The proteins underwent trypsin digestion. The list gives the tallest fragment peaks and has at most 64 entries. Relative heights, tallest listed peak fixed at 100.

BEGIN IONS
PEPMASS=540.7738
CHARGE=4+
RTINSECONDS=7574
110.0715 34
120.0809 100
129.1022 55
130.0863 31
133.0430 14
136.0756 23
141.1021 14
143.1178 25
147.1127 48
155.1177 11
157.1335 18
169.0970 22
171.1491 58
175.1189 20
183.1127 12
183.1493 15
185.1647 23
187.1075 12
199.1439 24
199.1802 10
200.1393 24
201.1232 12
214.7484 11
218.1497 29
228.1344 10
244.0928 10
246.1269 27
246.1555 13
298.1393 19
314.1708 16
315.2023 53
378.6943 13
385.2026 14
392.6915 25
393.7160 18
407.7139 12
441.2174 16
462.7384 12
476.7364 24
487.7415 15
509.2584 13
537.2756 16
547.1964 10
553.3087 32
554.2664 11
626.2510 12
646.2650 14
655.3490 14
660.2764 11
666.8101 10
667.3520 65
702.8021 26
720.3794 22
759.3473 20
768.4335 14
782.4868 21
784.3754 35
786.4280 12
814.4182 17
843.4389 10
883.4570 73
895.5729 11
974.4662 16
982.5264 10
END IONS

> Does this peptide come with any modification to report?
Yes, this peptide carries carbamidomethylation on C8.

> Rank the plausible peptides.
LARPDNFC[+57.0215]IVMDHYIPAK, secure

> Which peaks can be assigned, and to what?
110.0715 imm. H | 120.0809 imm. F | 129.1022 y1-H2O | 130.0863 y1-NH3 | 133.0430 imm. C(cam) | 136.0756 imm. Y | 147.1127 y1 | 157.1335 a2 | 200.1393 y2-H2O | 201.1232 y2-NH3 | 218.1497 y2 | 315.2023 y3 | 407.7139 b7^2 | 487.7415 y8^2 | 537.2756 y9^2 | 547.1964 internal-MDHY | 553.3087 b5 | 667.3520 b6 | 786.4280 a7 | 814.4182 b7 | 843.4389 y7